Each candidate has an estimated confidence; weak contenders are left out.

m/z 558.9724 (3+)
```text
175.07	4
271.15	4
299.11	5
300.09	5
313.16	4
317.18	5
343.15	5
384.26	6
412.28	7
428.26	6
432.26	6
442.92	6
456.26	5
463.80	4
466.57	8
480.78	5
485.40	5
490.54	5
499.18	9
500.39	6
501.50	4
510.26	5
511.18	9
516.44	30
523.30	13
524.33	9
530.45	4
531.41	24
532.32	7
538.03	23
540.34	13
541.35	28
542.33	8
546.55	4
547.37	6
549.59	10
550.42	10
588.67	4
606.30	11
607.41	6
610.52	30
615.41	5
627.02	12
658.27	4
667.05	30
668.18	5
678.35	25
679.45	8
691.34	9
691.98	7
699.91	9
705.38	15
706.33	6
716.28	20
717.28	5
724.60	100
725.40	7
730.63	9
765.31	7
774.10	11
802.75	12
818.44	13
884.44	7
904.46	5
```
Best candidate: AGVDIDKANLFVDGIK
P(correct): 99%
Molecular formula: C75H123N19O24
Calculated mass: 1673.8988 Da
Bonds covered: 10 of 15
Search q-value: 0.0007
Precursor neutral mass: 1673.895 Da
Ions assigned:
317.18 → y3
432.26 → y4
531.41 → y5
678.35 → y6
610.52 → y11^2
667.05 → y12^2
724.60 → y13^2
774.10 → y14^2
516.44 → y14^3
802.75 → y15^2
343.15 → b4
456.26 → b5
884.44 → b9
442.92 → b9^2
499.18 → b10^2
532.32 → y5 13C
679.45 → y6 13C

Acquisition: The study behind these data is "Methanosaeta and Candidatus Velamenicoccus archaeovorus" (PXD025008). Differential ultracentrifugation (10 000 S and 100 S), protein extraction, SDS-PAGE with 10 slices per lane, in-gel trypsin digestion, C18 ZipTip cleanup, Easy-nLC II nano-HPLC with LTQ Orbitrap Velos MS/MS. The sample: run type: fraction series; organism: Methanosaeta and Candidatus Velamenicoccus archaeovorus (enrichment culture); material: cells; medium: methanogenic medium with limonene as carbon source; extract: 10 000 S pellet (10kS cells); fraction: gel slice 01. Protein digestion was performed with trypsin. Fragmentation by CID; spectra measured on LTQ Orbitrap Velos. Fragments were measured at unit resolution, so match them within 0.5 m/z.